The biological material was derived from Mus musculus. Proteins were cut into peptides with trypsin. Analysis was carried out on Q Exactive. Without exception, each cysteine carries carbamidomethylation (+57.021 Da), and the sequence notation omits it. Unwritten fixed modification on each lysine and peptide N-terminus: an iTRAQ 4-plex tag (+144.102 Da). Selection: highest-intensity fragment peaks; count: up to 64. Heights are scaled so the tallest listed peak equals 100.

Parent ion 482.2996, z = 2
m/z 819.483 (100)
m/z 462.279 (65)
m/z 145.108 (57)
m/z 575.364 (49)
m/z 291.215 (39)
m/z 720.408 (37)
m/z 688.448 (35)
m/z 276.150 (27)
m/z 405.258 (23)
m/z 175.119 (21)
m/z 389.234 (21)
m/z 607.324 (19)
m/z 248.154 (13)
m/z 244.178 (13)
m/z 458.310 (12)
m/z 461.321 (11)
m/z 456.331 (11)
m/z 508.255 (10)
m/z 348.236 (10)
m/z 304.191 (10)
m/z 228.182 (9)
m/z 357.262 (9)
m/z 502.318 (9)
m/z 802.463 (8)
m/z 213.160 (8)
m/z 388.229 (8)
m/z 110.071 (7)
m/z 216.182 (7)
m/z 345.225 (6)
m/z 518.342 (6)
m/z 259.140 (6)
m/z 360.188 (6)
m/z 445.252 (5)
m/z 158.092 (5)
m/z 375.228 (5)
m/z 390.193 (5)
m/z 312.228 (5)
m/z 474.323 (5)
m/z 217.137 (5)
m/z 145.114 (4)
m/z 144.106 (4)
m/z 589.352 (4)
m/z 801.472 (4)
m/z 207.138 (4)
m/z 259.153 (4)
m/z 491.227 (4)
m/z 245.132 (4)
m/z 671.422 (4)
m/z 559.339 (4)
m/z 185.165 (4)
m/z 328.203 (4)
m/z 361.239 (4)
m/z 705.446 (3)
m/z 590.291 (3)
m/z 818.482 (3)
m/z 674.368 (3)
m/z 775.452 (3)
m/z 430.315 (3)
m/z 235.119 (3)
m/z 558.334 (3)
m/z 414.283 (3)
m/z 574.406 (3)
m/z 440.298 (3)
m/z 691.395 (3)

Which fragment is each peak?
291.215 y1; 348.236 y2; 461.321 y3; 518.342 y4; 575.364 y5; 688.448 y6; 276.150 b1; 389.234 b2; 558.334 y5-NH3; 671.422 y6-NH3; 248.154 a1; 361.239 a2; 145.108 intact tag

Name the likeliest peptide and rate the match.
MLGGLGK
Match probability: 99%

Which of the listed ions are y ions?
y1, y2, y3, y4, y5 and y6.

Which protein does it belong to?
Protein FAM25A (Fam25a, Q8CF02), residues 1 to 7.

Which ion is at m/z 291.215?
The ion observed at m/z 291.215 is y1. It represents the last residue (K), charge 1+.

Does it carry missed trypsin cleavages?
Zero missed sites.